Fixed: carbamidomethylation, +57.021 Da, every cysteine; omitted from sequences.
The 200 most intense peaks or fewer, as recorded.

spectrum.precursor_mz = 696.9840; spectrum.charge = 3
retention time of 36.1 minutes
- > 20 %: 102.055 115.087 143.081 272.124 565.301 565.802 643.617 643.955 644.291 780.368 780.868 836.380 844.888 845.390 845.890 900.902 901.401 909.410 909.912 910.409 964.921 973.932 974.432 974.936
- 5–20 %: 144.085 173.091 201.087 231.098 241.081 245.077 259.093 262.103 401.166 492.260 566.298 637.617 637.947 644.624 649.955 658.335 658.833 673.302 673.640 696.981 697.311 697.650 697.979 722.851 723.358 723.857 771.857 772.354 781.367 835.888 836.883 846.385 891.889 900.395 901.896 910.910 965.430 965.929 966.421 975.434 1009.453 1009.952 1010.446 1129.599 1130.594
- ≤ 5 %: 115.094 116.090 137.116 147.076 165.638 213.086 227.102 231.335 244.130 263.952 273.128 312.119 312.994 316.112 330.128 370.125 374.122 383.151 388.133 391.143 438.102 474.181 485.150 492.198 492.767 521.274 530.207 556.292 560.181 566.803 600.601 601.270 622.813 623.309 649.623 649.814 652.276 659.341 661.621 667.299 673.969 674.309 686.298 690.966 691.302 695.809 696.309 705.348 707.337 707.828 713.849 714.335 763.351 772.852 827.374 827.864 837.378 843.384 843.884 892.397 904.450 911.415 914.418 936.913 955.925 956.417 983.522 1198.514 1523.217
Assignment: AAEEEDEADPKRQKTEN(deam)GA
Assignment confidence: 0.99
Modified residues: deamidation on N17
Theoretical neutral mass: 2087.9243 Da
Matched intensity: 84%
Protein: Parathymosin (PTMS, P20962)
Species: Homo sapiens
Stretches of unproven order: P10-K11, R12-K14, G18-A19
Marked peaks: 143.081 (b2) | 115.087 (a2) | 909.912 (y16++ 13C) | 973.932 (y17++) | 909.410 (y16++) | 565.301 (y10++) | 845.390 (y15++ 13C) | 974.432 (y17++ 13C) | 844.888 (y15++) | 780.368 (y14++) | 565.802 (y10++ 13C) | 900.902 (y16-NH3++) | 910.409 (y16++ 13C2) | 780.868 (y14++ 13C) | 102.055 (immonium E) | 974.936 (y17++ 13C2) | 845.890 (y15++ 13C2) | 272.124 (b3) | 964.921 (y17-H2O++) | 836.380 (y15-NH3++) | 901.401 (y16-NH3++ 13C) | 697.311 (p+++ 13C) | 201.087 (internal AE) | 836.883 (y15-NH3++ 13C) | 1129.599 (y10) | 965.430 (y17-H2O++ 13C) | 259.093 (internal EE) | 975.434 (y17++ 13C3) | 241.081 (internal EE-H2O) | 771.857 (y14-NH3++) | 723.358 (y13++ 13C) | 696.981 (p+++) | 658.335 (y12++) | 781.367 (y14++ 13C2) | 173.091 (internal AE-CO) | 910.910 (y16++ 13C3) | 965.929 (y17-H2O++ 13C2) | 722.851 (y13++) | 673.640 (y18+++ 13C) | 846.385 (y15++ 13C3) | 835.888 (y15-H2O++) | 1009.453 (y18++) | 658.833 (y12++ 13C) | 231.098 (internal TE) | 723.857 (y13++ 13C2) | 901.896 (y16-NH3++ 13C2) | 245.077 (y3-NH3) | 697.979 (p+++ 13C3) | 772.354 (y14-NH3++ 13C) | 1010.446 (y18++ 13C2) | 1130.594 (y10 13C) | 649.955 (y17+++ 13C) | 1009.952 (y18++ 13C) | 697.650 (p+++ 13C2) | 144.085 (b2 13C) | 401.166 (b4) | 262.103 (y3) | 673.302 (y18+++) | 659.341 (y12++ 13C2) | 713.849 (y13-H2O++) | 649.623 (y17+++) | 556.292 (y10-H2O++) | 674.309 (y18+++ 13C3) | 116.090 (a2 13C) | 673.969 (y18+++ 13C2) | 316.112 (internal DEA) | 772.852 (y14-NH3++ 13C2) | 837.378 (y15-NH3++ 13C2) | 213.086 (internal DP) | 147.076 (y2) | 492.198 (y5) | 649.814 (y12-NH3++) | 622.813 (y11++) | 714.335 (y13-NH3++) | 914.418 (b16++) | 530.207 (b5) | 904.450 (y8) | 374.122 (y4-NH3) | 370.125 (internal EEE-H2O) | 388.133 (internal EEE) | 244.130 (a3) | 391.143 (y4) | 383.151 (b4-H2O) | 474.181 (y5-H2O) | 273.128 (b3 13C) | 330.128 (internal AEE) | 312.119 (internal AEE-H2O)

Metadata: The material is from Homo sapiens. Experimental condition: material: prostate tissue (FFPE radical prostatectomy); extract: whole cell protein extract, SAX fractionated; method: Super-SILAC spike-in reference, Q Exactive. Fragmented by HCD.